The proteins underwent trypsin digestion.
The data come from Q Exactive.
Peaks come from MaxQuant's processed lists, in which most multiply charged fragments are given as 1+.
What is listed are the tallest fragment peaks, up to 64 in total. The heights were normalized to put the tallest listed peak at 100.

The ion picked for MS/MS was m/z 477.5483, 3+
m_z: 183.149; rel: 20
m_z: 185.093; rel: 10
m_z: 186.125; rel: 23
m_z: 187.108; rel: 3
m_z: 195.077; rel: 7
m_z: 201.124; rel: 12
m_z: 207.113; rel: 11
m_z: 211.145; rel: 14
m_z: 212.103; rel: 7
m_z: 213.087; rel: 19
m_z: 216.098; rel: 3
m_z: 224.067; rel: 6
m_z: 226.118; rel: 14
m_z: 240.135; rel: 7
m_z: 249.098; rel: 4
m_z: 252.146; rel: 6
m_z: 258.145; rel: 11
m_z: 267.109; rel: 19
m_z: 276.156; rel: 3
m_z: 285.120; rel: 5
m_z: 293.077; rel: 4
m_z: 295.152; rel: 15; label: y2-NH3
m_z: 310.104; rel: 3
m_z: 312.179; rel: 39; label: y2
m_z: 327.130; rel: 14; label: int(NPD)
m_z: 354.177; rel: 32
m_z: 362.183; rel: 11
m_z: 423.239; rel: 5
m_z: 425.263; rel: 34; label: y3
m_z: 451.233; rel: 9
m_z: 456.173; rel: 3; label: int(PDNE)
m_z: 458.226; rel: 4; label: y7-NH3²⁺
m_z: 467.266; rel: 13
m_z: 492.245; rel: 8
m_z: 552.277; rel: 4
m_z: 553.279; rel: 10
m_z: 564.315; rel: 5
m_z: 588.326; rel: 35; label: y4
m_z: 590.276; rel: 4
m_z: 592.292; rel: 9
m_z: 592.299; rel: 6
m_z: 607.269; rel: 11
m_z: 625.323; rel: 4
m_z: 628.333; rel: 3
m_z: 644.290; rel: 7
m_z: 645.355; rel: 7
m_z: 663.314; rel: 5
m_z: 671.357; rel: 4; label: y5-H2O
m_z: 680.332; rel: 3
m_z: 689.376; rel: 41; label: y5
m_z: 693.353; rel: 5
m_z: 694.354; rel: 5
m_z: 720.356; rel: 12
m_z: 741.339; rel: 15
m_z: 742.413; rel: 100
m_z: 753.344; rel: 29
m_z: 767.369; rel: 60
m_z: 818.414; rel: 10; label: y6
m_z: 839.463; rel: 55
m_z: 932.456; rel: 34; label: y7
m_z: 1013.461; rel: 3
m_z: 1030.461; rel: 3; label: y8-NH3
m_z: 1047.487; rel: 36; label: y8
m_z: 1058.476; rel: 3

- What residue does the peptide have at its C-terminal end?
  R, that is, arginine.

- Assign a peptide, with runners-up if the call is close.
  1. DGNPDNETYLHR - 0.99

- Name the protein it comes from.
  ATP-dependent RNA helicase DDX19A (DDX19A, Q9NUU7), residues 414 to 425; number of other genes with the same peptide: 1.

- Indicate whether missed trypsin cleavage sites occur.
  There are none.

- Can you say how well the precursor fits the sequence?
  That is an error of +0.6 ppm, since the calculated m/z is 477.5480.